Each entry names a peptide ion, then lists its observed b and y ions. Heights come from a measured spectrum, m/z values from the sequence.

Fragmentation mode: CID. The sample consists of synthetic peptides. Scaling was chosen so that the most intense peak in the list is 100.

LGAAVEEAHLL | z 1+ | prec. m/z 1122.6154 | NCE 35
382.245=2.0 = y3
453.282=1.0 = y4
582.325=2.0 = y5
670.341=2.0 = b7
711.367=3.0 = y6
741.378=5.0 = b8
810.436=2.0 = y7
878.437=47.0 = b9
881.473=2.0 = y8
952.510=2.0 = y9
991.521=100.0 = b10
1009.531=3.0 = y10

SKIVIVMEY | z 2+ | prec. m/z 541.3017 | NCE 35
182.081=20.0 = y1
216.134=8.0 = b2
311.124=31.0 = y2
329.218=11.0 = b3
386.243=1.0 = b7 2+
428.287=62.0 = b4
442.164=90.0 = y3
450.765=17.0 = b8 2+
640.439=100.0 = b6
654.317=46.0 = y5
753.385=5.0 = y6
771.480=32.0 = b7
866.469=7.0 = y7
900.522=45.0 = b8

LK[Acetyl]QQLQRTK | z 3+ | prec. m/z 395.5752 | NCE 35
147.113=1.0 = y1
248.160=2.0 = y2
266.664=7.0 = y4 2+
270.661=1.0 = b4 2+
284.197=28.0 = b2
323.206=6.0 = y5 2+
327.203=2.0 = b5 2+
387.235=7.0 = y6 2+
404.262=7.0 = y3
412.255=5.0 = b3
451.264=100.0 = y7 2+
469.283=3.0 = b7 2+
519.806=2.0 = b8 2+
532.320=21.0 = y4
536.317=71.0 = y8 2+
540.314=15.0 = b4
645.404=5.0 = y5
653.398=1.0 = b5
773.463=3.0 = y6

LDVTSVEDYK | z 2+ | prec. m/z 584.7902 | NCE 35
229.118=27.0 = b2
310.176=30.0 = y2
327.161=3.0 = y5 2+
328.187=21.0 = b3
370.677=2.0 = y6 2+
421.201=2.0 = y7 2+
425.203=14.0 = y3
429.234=26.0 = b4
470.735=37.0 = y8 2+
516.266=8.0 = b5
528.248=10.0 = y9 2+
554.246=36.0 = y4
615.335=12.0 = b6
653.314=30.0 = y5
740.346=84.0 = y6
744.377=7.0 = b7
841.394=100.0 = y7
859.404=31.0 = b8
940.462=67.0 = y8
1022.468=7.0 = b9
1055.489=8.0 = y9

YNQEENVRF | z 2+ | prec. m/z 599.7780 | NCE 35
278.114=42.0 = b2
322.187=100.0 = y2
406.172=21.0 = b3
421.256=27.0 = y3
461.225=30.0 = y7 2+
517.239=98.0 = b8 2+
518.246=36.0 = y8 2+
535.215=74.0 = b4
664.257=83.0 = b5
778.300=7.0 = b6
793.384=90.0 = y6
877.369=28.0 = b7
921.442=95.0 = y7
1033.470=5.0 = b8
1035.485=8.0 = y8

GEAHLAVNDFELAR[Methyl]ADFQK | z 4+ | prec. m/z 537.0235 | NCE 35
187.071=5.0 = b2
258.108=1.0 = b3
283.824=1.0 = y7 3+
290.148=5.0 = b6 2+
304.656=1.0 = y5 2+
339.682=21.0 = b7 2+
389.714=5.0 = y6 2+
395.167=3.0 = b4
396.704=15.0 = b8 2+
413.556=26.0 = y10 3+
422.240=7.0 = y3
425.233=20.0 = y7 2+
451.898=16.0 = y11 3+
454.217=28.0 = b9 2+
481.775=50.0 = y8 2+
489.912=64.0 = y12 3+
508.251=7.0 = b5
513.263=4.0 = b14 3+
522.935=23.0 = y13 3+
527.751=73.0 = b10 2+
546.296=77.0 = y9 2+
546.614=46.0 = y14 3+
575.285=3.0 = b16 3+
579.289=23.0 = b6
584.309=8.0 = y15 3+
592.273=12.0 = b11 2+
608.304=3.0 = y5
619.830=48.0 = y10 2+
624.308=3.0 = b17 3+
629.995=2.0 = y16 3+
648.815=22.0 = b12 2+
653.674=34.0 = y17 3+
666.994=3.0 = b18 3+
677.344=100.0 = y11 2+
678.357=57.0 = b7
684.333=2.0 = b13 2+
696.688=3.0 = y18 3+
734.365=99.0 = y12 2+
769.392=1.0 = b14 2+
783.899=9.0 = y13 2+
792.400=6.0 = b8
819.418=1.0 = y14 2+
862.424=1.0 = b16 2+
875.960=1.0 = y15 2+
907.427=10.0 = b9

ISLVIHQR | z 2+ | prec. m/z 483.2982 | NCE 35
175.119=9.0 = y1
201.123=10.0 = b2
277.164=9.0 = y4 2+
303.178=25.0 = y2
314.207=13.0 = b3
326.698=15.0 = y5 2+
383.240=75.0 = y6 2+
396.242=3.0 = b7 2+
413.276=24.0 = b4
426.756=77.0 = y7 2+
440.236=67.0 = y3
526.360=6.0 = b5
553.320=100.0 = y4
652.389=50.0 = y5
663.419=12.0 = b6
765.473=19.0 = y6
791.477=6.0 = b7
852.505=7.0 = y7